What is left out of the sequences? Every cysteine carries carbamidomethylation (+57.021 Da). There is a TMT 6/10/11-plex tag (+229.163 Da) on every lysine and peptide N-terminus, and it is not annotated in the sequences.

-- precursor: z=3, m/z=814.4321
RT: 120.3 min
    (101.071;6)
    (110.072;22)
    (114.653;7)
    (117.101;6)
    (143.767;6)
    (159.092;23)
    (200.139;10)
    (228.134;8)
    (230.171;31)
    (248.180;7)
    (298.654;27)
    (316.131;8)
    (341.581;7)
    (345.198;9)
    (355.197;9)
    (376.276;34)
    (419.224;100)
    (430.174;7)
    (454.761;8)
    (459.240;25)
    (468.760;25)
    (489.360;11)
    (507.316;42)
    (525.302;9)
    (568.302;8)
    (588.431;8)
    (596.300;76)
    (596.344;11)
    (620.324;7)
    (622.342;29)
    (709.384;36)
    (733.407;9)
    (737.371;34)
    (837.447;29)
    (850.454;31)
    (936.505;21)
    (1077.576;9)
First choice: DNHIQVIWENILDDMK
Certainty: confident, 99%
Formula: C103[13C]8H175N25[15N]2O32S
Calculated monoisotopic mass: 2440.2826 Da
Mass error: -3.3 ppm
Bonds covered: 13 of 15
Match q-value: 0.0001
Observed mass: 2440.274 Da
Residues whose order the peaks leave open: W8-E9, N10-I11
Annotation: 101.071 imm. Q, 110.072 imm. H, 159.092 imm. W, 200.139 QV-CO internal, 228.134 QV internal, 230.171 cleaved tag, 298.654 b3(2+), 316.131 WE internal, 345.198 b1, 355.197 b4(2+), 376.276 y1, 419.224 b5(2+), 430.174 WEN internal, 459.240 b2, 468.760 b6(2+), 507.316 y2, 525.302 b7(2+), 568.302 a3, 596.300 b3, 622.342 y3, 709.384 b4, 737.371 y4, 837.447 b5, 850.454 y5, 936.505 b6, 1077.576 y7

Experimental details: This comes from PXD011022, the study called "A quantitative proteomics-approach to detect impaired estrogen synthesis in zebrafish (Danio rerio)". organism=Danio rerio. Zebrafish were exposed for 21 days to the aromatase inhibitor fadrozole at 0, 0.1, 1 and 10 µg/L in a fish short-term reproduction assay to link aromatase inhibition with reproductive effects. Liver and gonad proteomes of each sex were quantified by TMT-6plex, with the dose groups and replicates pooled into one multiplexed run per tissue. Sample conditions: material: liver; time: 21 days exposure. Proteins were proteolysed with trypsin. Run on Q Exactive.